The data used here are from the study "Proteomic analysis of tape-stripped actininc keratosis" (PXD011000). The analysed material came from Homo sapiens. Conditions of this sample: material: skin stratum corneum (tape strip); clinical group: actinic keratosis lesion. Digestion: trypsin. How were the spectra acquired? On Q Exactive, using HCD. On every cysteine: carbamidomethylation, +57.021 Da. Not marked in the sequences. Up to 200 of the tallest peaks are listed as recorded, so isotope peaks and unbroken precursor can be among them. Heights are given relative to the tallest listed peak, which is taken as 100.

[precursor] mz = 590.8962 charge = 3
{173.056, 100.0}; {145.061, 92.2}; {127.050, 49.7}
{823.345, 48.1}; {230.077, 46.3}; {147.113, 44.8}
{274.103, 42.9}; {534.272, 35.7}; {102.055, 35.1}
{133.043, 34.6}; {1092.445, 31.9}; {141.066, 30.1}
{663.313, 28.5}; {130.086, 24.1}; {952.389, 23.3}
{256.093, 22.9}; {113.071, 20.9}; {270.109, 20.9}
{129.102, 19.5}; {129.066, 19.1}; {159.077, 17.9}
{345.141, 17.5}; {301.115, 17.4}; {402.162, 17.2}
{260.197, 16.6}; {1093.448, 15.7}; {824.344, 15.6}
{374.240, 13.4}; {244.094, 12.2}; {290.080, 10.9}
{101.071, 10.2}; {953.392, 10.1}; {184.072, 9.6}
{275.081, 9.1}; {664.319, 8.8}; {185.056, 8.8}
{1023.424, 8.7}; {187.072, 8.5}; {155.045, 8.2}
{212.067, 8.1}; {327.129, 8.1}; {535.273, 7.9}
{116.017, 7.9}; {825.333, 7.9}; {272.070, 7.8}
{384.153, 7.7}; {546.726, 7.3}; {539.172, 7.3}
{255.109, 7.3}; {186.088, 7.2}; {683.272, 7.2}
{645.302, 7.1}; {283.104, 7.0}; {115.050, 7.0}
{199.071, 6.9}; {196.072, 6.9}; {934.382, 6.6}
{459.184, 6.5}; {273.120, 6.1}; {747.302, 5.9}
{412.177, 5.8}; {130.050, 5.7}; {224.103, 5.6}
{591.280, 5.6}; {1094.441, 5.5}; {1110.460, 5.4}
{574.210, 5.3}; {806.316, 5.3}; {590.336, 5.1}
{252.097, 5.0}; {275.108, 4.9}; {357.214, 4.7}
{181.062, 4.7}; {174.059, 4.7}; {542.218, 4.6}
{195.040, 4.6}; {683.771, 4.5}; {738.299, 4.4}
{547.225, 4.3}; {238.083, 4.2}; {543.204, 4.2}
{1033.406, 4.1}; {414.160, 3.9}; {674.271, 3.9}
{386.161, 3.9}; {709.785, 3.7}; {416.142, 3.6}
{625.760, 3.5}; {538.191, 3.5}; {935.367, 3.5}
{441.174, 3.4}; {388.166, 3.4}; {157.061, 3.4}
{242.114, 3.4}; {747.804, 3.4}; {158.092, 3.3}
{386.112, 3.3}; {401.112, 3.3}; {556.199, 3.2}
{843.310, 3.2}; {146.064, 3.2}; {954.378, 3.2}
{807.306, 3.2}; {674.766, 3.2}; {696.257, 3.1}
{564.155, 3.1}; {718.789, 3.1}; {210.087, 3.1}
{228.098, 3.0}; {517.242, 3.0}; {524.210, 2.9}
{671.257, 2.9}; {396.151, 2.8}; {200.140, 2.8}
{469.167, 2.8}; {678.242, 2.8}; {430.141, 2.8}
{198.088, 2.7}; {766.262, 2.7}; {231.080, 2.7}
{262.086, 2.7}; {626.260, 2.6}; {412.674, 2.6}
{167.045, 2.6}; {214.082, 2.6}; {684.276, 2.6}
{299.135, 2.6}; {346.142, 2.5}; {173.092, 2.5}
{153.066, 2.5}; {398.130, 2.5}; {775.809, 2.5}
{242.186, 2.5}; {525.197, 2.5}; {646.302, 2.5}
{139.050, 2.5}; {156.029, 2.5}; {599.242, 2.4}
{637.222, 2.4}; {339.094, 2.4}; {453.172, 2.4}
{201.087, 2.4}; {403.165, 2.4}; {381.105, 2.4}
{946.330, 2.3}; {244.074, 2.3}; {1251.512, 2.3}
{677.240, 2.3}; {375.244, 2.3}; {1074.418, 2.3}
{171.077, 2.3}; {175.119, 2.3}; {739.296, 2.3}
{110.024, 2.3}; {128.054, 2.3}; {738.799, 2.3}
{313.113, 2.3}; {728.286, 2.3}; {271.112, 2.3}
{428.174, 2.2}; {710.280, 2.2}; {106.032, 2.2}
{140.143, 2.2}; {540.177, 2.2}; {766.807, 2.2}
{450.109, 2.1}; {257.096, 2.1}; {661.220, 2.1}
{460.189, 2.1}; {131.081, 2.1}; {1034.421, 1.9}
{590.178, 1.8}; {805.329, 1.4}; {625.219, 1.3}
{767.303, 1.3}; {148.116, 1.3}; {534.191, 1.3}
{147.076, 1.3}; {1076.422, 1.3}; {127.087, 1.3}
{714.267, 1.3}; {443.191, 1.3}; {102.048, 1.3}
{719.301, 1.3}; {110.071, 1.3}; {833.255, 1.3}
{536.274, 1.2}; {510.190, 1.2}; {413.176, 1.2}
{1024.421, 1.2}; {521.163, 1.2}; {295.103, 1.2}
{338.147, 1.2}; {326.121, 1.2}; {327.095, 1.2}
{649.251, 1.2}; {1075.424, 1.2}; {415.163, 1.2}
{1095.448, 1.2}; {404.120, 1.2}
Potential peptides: none found